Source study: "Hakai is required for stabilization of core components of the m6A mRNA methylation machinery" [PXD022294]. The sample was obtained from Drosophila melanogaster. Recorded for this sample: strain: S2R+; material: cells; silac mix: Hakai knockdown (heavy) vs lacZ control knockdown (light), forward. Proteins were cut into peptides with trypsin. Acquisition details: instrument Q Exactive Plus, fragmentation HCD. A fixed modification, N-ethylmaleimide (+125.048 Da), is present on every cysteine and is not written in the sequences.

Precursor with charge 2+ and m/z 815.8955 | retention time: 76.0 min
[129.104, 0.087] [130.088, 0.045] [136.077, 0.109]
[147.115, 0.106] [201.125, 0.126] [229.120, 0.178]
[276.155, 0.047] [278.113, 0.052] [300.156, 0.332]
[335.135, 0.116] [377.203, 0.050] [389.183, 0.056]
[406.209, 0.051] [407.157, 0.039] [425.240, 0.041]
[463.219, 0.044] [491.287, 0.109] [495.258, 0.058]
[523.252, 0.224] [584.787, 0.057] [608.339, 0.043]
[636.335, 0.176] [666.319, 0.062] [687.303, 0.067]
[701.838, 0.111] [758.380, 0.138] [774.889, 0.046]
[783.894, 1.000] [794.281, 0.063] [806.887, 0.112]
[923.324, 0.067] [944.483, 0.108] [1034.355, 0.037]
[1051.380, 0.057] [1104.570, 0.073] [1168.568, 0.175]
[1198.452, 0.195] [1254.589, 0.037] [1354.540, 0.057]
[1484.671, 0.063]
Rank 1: DIAYPLRDYM[Oxidation]TEK 99%
Molecular formula: C72H111N17O24S
Theoretical neutral mass: 1629.7709 Da
Error: +3.4 ppm
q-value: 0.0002
Residues the ladder does not order: P5-D8, Y9-M10
Explained peaks:
y1-H2O: 129.10
y1-NH3: 130.09
imm. Y: 136.08
y1: 147.12
a2: 201.13
b2: 229.12
y2: 276.16
b3: 300.16
y3: 377.20
b4: 463.22
y9^2: 584.79
y10^2: 666.32
y5: 687.30
y11^2: 701.84
y12^2: 758.38
precursor-CH4SO^2: 783.89
precursor-H2O^2: 806.89
b8: 944.48
y9-CH4SO: 1104.57
y9: 1168.57
b10: 1254.59
b12: 1484.67